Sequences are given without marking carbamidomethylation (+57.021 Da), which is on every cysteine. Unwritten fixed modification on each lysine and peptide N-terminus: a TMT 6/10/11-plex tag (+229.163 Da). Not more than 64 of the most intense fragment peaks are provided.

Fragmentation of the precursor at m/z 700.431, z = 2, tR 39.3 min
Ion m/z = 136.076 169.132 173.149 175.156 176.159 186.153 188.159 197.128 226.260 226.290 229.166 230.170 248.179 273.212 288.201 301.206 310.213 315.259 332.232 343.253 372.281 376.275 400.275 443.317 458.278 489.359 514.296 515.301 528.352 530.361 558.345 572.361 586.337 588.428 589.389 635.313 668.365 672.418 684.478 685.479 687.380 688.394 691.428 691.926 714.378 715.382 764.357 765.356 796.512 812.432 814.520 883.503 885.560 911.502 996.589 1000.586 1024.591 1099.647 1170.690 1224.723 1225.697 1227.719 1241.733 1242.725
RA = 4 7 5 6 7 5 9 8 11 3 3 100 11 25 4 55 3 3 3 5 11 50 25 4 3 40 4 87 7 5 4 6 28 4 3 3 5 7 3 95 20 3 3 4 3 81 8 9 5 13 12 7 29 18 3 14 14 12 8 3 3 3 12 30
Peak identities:
* 230.170 = cleaved tag
* 685.479 = y4
* 515.301 = b3
* 715.382 = b5
* 301.206 = b1
* 376.275 = y1
* 489.359 = y2
* 885.560 = y6
* 586.337 = b4
* 273.212 = a1
* 400.275 = b2
* 911.502 = b7
* 1000.586 = y7
* 1024.591 = b8
* 812.432 = b6
* 1099.647 = y8
* 814.520 = y5
* 372.281 = a2
* 197.128 = PV internal
* 169.132 = PV-CO internal
* 883.503 = a7
* 796.512 = y5-H2O
* 588.428 = y3
* 691.926 = p-H2O++ iso1
* 558.345 = a4
* 691.428 = p-H2O++
* 310.213 = PVL internal
* 996.589 = a8
Sequence: AVDAEPVLK [0.99]
Modified residues: only the fixed ones | Molecular formula: C58[13C]8H112N12[15N]2O18 | Matched intensity: 77% | Order not fixed by the main ion series: none

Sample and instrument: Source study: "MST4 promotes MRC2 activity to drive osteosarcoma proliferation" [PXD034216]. The sample was sourced from Homo sapiens. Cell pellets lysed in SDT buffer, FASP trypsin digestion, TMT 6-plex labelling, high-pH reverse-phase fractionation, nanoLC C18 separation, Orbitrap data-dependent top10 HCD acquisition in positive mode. The sample: strain: SaOS-2; material: osteosarcoma cells; tmt mix: MST4 overexpression and empty vector control, three replicates each. For digestion, trypsin was used. Note that the data were acquired on Orbitrap Fusion with HCD fragmentation.